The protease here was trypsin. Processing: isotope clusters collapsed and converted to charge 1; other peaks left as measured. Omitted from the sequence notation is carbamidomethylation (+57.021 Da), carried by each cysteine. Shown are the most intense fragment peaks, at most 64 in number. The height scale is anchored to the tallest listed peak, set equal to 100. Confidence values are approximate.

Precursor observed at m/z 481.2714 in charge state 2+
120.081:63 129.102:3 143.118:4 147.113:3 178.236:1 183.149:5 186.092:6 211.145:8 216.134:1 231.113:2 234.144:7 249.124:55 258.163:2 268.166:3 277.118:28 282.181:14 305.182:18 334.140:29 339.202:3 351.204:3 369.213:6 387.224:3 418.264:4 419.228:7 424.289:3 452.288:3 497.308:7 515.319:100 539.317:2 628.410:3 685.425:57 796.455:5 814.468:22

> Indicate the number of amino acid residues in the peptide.
Residue count: 9.

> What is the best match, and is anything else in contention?
#1 FEGIPLASK [very strong, 99%]

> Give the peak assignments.
* 147.113 = y_1
* 234.144 = y_2
* 305.182 = y_3
* 418.264 = y_4
* 515.319 = y_5
* 258.163 = y_5²⁺
* 685.425 = y_7
* 814.468 = y_8
* 277.118 = b_2
* 334.140 = b_3
* 129.102 = y_1-H2O
* 216.134 = y_2-H2O
* 497.308 = y_5-H2O
* 796.455 = y_8-H2O
* 249.124 = a_2
* 183.149 = internal IP-CO
* 211.145 = internal IP
* 268.166 = internal GIP
* 282.181 = internal PLA
* 369.213 = internal PLAS
* 120.081 = immonium F

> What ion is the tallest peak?
m/z 515.319 is assigned as y_5, that is, the last 5 residues (PLASK), charge 1+.

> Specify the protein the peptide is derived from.
RNA helicase (LOC113497755, A0A7E5VY45, Trichoplusia ni), residues 50 to 58.

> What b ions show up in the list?
b2 and b3.